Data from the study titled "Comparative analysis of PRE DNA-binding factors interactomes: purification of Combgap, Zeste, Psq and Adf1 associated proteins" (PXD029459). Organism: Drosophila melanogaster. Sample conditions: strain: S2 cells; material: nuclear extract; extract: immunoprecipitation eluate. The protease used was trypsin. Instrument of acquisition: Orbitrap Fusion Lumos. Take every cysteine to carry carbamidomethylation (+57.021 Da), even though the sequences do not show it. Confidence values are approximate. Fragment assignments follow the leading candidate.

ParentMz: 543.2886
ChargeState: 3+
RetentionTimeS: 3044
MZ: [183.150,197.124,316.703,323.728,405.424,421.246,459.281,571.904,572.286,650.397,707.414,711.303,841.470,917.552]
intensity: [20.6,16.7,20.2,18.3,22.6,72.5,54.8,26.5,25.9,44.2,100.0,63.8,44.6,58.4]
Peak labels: 650.397 y6; 707.414 y7 +G; 917.552 y9 +PL; 459.281 y9++; 711.303 b6
Match: SM(+15.99)DTFLPLGPAVVHK
Estimated confidence: possible, 60%
Observed mass: 1626.844 Da